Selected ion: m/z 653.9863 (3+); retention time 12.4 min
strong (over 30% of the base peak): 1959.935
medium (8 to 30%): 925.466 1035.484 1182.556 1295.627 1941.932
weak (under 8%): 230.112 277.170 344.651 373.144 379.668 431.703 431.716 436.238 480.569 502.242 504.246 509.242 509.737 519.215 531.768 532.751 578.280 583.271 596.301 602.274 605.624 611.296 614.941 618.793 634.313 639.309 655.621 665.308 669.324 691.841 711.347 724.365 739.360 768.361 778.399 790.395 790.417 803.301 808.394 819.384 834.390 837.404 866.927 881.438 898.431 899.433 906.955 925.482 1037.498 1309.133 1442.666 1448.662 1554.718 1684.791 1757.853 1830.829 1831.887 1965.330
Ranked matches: {"[Carbamidomethyl]-ATGPKPDSSHFISGSASEK": "fairly high"}
Modified residues: carbamidomethylation on the N-terminus
Elemental formula: C83H130N24O31
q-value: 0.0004
Taxon: Mus musculus
Neutral mass: 1958.937 Da
Order not fixed by the main ion series: P4-K5, P6-D7, G14-S17, E18-K19
Matched peaks: 230.112 is b2 | 509.242 is b10-18(2+) | 509.737 is b10-17(2+) | 531.768 is y10(2+) | 578.280 is y6 | 583.271 is b11-17(2+) | 611.296 is y18(3+) | 618.793 is y12(2+) | 639.309 is b12-18(2+) | 665.308 is y7 | 691.841 is b13(2+) | 711.347 is b14-18(2+) | 724.365 is b7 | 778.399 is y8 | 834.390 is b17-17(2+) | 837.404 is y16(2+) | 898.431 is b9 | 925.466 is y9 | 1035.484 is b10 | 1182.556 is b11 | 1295.627 is b12 | 1448.662 is y14 | 1684.791 is b17 | 1831.887 is y18 | 1959.935 is precursor

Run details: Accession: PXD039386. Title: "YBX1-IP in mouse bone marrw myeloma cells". The origin of the sample is Mus musculus. Sample conditions: material: bone marrow myeloma cells; treatment: immunoprecipitation with anti-YBX1 antibody; extract: YBX1 immunoprecipitate, in-gel trypsin digest. Peptides were produced with trypsin as the protease. The instrument in this experiment was Q Exactive HF; ions were fragmented by CID.